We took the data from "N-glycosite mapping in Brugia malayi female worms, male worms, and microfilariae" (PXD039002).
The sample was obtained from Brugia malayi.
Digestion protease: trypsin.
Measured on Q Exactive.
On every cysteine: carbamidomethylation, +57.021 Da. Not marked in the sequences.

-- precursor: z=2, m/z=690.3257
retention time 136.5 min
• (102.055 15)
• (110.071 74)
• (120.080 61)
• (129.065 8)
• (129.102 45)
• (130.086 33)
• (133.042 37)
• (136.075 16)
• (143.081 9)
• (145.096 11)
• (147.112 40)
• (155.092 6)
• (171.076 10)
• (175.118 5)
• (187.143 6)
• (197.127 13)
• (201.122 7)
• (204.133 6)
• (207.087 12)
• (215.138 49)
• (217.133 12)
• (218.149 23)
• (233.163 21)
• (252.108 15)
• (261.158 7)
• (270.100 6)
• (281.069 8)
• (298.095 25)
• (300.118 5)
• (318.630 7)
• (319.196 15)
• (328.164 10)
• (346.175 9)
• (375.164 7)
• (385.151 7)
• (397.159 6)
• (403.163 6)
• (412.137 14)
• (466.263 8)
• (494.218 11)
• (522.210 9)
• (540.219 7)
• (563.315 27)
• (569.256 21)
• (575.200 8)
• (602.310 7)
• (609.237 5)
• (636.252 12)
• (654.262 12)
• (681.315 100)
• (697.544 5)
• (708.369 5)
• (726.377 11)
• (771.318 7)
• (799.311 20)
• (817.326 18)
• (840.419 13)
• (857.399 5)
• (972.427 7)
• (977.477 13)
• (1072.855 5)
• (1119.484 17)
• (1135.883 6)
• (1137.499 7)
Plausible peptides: {"EICHNYPFTAK": "confident"}
Monoisotopic mass: 1378.6340 Da
Error: +2.1 ppm
Share of listed intensity explained: 79%
Cleavages seen: 9 of 10
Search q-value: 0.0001
Protein: Bm8157, isoform d (Bm8157, A0A1P6CDW2)
Assignments: y1 147.112; y2 218.149; y3 319.196; y4 466.263; y5 563.315; y6 726.377; y7 840.419; y8 977.477; y9 1137.499; y9^2+ 569.256; b3 403.163; b4 540.219; b5 654.262; b6 817.326; y1-H2O 129.102; y1-NH3 130.086; y2-NH3 201.122; y6-H2O 708.369; b3-H2O 385.151; b4-H2O 522.210; b5-H2O 636.252; b5-H2O^2+ 318.630; b6-H2O 799.311; a1 102.055; a2 215.138; a3 375.164; precursor-H2O^2+ 681.315; int(HN) 252.108; int(CH-CO) 270.100; int(CH) 298.095; int(PFT-H2O) 328.164; int(PFT) 346.175; int(CHN) 412.137; int(CHNY) 575.200; imm. H 110.071; imm. F 120.080; imm. C(cam) 133.042; imm. Y 136.075